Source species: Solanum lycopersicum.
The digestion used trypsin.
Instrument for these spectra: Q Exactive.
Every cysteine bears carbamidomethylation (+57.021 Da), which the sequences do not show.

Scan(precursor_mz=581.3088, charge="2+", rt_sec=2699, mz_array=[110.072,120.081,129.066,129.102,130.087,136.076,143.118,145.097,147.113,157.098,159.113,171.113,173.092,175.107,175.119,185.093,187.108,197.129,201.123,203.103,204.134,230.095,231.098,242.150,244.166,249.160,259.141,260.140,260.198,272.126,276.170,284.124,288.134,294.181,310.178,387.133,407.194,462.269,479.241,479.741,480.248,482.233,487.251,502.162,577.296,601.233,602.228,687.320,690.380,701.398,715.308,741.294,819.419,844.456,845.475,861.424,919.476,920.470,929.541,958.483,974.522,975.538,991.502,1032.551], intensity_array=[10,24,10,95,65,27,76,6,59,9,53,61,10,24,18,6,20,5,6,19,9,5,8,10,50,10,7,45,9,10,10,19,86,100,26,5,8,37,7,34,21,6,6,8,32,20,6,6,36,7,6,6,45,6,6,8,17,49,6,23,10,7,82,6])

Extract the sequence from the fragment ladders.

The precursor, m/z 581.3088 with charge state 2+, has neutral mass 1160.603 Da.

In the y series, reading runs from the C-terminus and begins at water plus a proton (19.018):
y1 175.119: +156.101 = R
y2 276.170: +101.051 = T
y(n) 462.269: +186.099 = a mass that would fit W, or S + V
y(n) 577.296: +115.027 = D
y(n) 690.380: +113.084 = L/I
y(n) 819.419: +129.039 = E
y(n) 920.470: +101.051 = T
y(n) 991.502: +71.032 = A
Gap from the last y ion to MH+: 170.11 = a mass that would fit A + V, or G + L/I

From the N-terminus, the b series, with one proton (1.007) as its origin:
b2 171.113: +170.106 = a mass that would fit A + V, or G + L/I
b3 242.150: +71.037 = A

Combined: {170.106}ATELD{186.099}TR. These steps give only the mass of each gap. Read L as L or I.

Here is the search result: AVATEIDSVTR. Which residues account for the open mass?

170.106 = AV (calculated 170.106)
186.099 = SV (calculated 186.100)
Peptide mass: 1160.604 Da (calculated).

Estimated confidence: confident
Interpreted peaks: a2 = 143.118; b2 = 171.113; y1 = 175.119; b3 = 242.150; y2-NH3 = 259.141; y2 = 276.170; y4 = 462.269; y9-H2O 2+ = 487.251; y5 = 577.296; y6 = 690.380; y7 = 819.419; y8 = 920.470; y9 = 991.502